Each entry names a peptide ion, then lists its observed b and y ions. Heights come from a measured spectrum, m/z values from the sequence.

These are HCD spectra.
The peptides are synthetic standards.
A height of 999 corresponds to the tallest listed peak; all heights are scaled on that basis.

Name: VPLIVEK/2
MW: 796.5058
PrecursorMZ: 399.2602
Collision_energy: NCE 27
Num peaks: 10
147.113 50 y1
197.128 50 b2
276.155 40 y2
310.213 10 b3
349.726 999 y6^2
375.224 80 y3
423.297 40 b4
488.308 150 y4
601.392 200 y5
698.445 310 y6

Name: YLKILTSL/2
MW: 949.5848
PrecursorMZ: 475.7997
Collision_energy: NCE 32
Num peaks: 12
132.102 969 y1
219.134 999 y2
277.155 230 b2
320.182 130 y3
405.250 100 b3
433.266 40 y4
518.334 360 b4
631.418 220 b5
674.445 619 y6
732.465 150 b6
787.529 180 y7
819.497 100 b7

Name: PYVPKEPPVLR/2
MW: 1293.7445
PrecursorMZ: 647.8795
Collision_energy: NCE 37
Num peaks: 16
175.119 140 y1
261.123 969 b2
288.203 20 y2
291.192 20 y5^2
360.192 90 b3
406.221 10 b7^2
419.761 30 y7^2
468.287 110 y8^2
484.324 30 y4
517.821 20 y9^2
581.377 869 y5
710.420 140 y6
838.515 80 y7
935.567 999 y8
1034.636 70 y9
1197.699 20 y10

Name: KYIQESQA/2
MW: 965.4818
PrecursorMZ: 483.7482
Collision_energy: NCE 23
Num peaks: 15
218.114 320 y2
267.158 50 b4^2
292.166 190 b2
305.146 240 y3
331.679 200 b5^2
375.195 310 b6^2
405.250 729 b3
434.188 140 y4
439.224 100 b7^2
533.308 390 b4
562.247 200 y5
662.351 999 b5
675.331 60 y6
749.383 839 b6
877.441 529 b7

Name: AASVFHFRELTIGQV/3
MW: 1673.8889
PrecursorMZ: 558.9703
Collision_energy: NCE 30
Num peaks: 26
118.086 500 y1
143.081 160 b2
230.114 90 b3
246.145 40 y2
303.166 30 y3
329.182 60 b4
458.743 20 b8^2
476.250 20 b5
523.264 170 b9^2
579.806 290 b10^2
600.330 10 y10^2
613.309 80 b6
630.330 999 b11^2
673.864 40 y11^2
686.872 230 b12^2
715.383 739 b13^2
760.378 30 b7
766.915 40 y13^2
779.412 430 b14^2
802.433 10 y14^2
915.526 10 y8
916.479 10 b8
1045.521 30 b9
1158.605 40 b10
1259.653 70 b11
1429.759 50 b13

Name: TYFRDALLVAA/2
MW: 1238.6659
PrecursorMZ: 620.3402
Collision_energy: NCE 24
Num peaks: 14
161.092 440 y2
260.160 130 y3
265.118 30 b2
373.245 30 y4
434.222 70 b7^2
490.764 490 b8^2
540.298 410 b9^2
568.288 20 b4
575.816 110 b10^2
754.352 30 b6
867.436 310 b7
975.562 30 y9
980.520 999 b8
1079.588 509 b9

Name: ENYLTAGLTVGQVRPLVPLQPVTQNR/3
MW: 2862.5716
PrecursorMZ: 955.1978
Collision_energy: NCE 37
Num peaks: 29
175.119 237 y1
244.093 999 b2
289.162 66 y2
407.156 421 b3
417.220 39 y3
518.268 79 y4
520.240 26 b4
617.337 39 y5
621.288 13 b5
714.389 302 y6
749.346 13 b7
759.449 66 y13^2
808.983 92 y14^2
842.448 79 y7
873.013 53 y15^2
901.523 394 y16^2
951.058 237 y17^2
1001.581 500 y18^2
1052.585 447 y9
1058.124 197 y19^2
1086.634 855 y20^2
1122.153 644 y21^2
1151.653 131 y10
1172.677 920 y22^2
1173.663 657 b22^2
1229.219 315 y23^2
1264.737 39 y11
1310.750 92 y24^2
1361.790 329 y12

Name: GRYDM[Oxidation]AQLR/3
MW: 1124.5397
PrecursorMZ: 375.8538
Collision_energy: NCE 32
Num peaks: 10
175.119 350 y1
214.130 130 b2
246.614 60 b4^2
288.203 529 y2
320.131 80 b5^2
377.193 110 b3
416.262 519 y3
487.299 490 y4
492.220 999 b4
639.255 200 b5

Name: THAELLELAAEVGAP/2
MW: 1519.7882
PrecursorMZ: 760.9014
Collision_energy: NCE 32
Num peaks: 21
116.071 929 y1
187.108 240 y2
239.114 90 b2
244.129 50 y3
343.198 50 y4
397.706 70 b7^2
439.194 120 b4
454.248 569 b8^2
489.766 999 b9^2
525.285 539 b10^2
552.278 170 b5
589.806 260 b11^2
665.362 170 b6
794.404 639 b7
907.488 589 b8
978.525 719 b9
1049.563 400 b10
1178.605 470 b11
1277.674 60 b12
1334.695 70 b13
1405.732 60 b14

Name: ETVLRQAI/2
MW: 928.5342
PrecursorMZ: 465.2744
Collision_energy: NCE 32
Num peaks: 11
132.102 90 y1
203.139 30 y2
231.098 539 b2
330.166 60 b3
364.208 20 b6^2
487.299 180 y4
599.351 50 b5
600.383 460 y5
699.451 999 y6
727.410 50 b6
798.447 80 b7

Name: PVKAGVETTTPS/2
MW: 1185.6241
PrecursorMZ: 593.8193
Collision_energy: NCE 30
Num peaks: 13
197.128 30 b2
203.103 999 y2
304.150 80 y3
325.223 30 b3
391.724 10 b8^2
396.261 10 b4
442.248 20 b9^2
552.350 30 b6
681.393 40 b7
782.441 30 b8
883.488 40 b9
984.536 210 b10
990.510 20 y10

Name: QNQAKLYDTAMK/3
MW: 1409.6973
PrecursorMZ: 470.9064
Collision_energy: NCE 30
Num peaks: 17
147.113 666 y1
243.109 213 b2
278.153 453 y2
349.190 253 y3
364.668 53 y6^2
371.167 40 b3
450.238 666 y4
485.257 213 y8^2
520.776 120 y9^2
565.265 959 y5
567.283 53 b10^2
584.805 40 y10^2
641.827 186 y11^2
728.328 999 y6
841.412 626 y7
969.507 146 y8
1040.544 107 y9

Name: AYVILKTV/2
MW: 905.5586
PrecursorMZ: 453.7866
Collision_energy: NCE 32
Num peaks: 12
118.086 40 y1
219.134 140 y2
235.108 999 b2
287.202 10 y5^2
334.176 230 b3
347.229 579 y3
447.260 40 b4
460.313 400 y4
560.344 10 b5
573.397 310 y5
672.465 260 y6
789.487 20 b7